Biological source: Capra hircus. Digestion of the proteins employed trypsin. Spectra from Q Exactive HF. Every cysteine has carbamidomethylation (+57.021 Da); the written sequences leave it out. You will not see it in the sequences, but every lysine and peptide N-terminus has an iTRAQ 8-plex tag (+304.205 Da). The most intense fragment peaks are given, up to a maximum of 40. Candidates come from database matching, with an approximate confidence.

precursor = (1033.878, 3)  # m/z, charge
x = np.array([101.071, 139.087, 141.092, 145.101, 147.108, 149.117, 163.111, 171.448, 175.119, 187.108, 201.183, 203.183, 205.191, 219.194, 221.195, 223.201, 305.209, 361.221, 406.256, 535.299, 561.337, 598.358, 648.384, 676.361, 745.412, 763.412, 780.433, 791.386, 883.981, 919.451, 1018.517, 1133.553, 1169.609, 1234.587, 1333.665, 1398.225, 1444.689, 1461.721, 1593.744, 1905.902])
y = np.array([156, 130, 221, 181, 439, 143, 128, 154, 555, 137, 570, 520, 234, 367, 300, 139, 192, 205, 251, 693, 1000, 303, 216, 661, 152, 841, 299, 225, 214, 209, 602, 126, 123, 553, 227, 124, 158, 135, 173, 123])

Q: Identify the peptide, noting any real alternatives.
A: TEIDKPSQMQVTDVQDN[+0.9840]SISVR - 0.99

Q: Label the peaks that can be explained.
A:
| m/z | ion |
|---|---|
| 101.071 | immonium Q |
| 175.119 | y1 |
| 187.108 | internal-SV |
| 361.221 | y3 |
| 406.256 | b1 |
| 535.299 | b2 |
| 561.337 | y5 |
| 598.358 | b5++ |
| 648.384 | b3 |
| 676.361 | y6 |
| 745.412 | b4-H2O |
| 763.412 | b4 |
| 791.386 | y7 |
| 883.981 | b10++ |
| 919.451 | y8 |
| 1018.517 | y9 |
| 1133.553 | y10 |
| 1234.587 | y11 |
| 1333.665 | y12 |
| 1444.689 | y13-NH3 |
| 1461.721 | y13 |

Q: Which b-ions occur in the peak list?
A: b1, b2, b3, b4, b5 and b10.